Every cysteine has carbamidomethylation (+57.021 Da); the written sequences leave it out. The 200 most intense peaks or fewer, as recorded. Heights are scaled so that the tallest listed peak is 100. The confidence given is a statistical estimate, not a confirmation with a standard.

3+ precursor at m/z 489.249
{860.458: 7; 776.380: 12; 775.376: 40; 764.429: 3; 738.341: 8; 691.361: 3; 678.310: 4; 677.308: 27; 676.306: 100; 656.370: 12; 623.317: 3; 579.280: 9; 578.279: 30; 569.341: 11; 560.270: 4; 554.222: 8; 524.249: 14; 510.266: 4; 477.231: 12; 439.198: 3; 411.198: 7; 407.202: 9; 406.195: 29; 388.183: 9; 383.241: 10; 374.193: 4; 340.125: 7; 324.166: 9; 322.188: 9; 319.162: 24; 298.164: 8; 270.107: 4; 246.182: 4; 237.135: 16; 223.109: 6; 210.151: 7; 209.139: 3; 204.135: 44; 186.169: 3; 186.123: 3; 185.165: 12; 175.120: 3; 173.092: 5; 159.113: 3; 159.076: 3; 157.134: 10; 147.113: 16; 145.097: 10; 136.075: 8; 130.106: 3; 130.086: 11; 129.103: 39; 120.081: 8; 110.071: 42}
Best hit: SYRPGDVITASN[Deamidated]GK, almost certain, 99%
Formula: C62H100N18O23
Calculated mass: 1464.7209 Da
Bonds covered: 8 of 13
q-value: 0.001
Neutral mass: 1464.725 Da
Identified fragments: [(147.113, "y1"), (204.135, "y2"), (319.162, "y3"), (406.195, "y4"), (477.231, "y5"), (578.279, "y6"), (691.361, "y7"), (676.306, "b6"), (775.376, "b7"), (129.103, "y1-H2O"), (130.086, "y1-NH3"), (186.123, "y2-H2O"), (388.183, "y4-H2O"), (560.270, "y6-H2O"), (223.109, "a2"), (145.097, "int TA-CO"), (159.076, "int AS"), (173.092, "int TA"), (270.107, "int PGD"), (136.075, "imm Y"), (130.106, "y1-H2O isotope"), (407.202, "y4 isotope"), (579.280, "y6 isotope"), (677.308, "b6 isotope"), (678.310, "b6 2nd isotope"), (776.380, "b7 isotope")]

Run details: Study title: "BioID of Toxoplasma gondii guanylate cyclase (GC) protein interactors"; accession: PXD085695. Sample: Toxoplasma gondii RH. Experimental condition: strain: RH; material: tachyzoites (purified from human foreskin fibroblasts); treatment: biotin 160 µM; time: 18 h; medium: D10 medium on human foreskin fibroblasts; extract: streptavidin pull-down of biotinylated proteins, on-bead trypsin digest. Proteins were digested with trypsin. The experiment used Q Exactive as its mass spectrometer.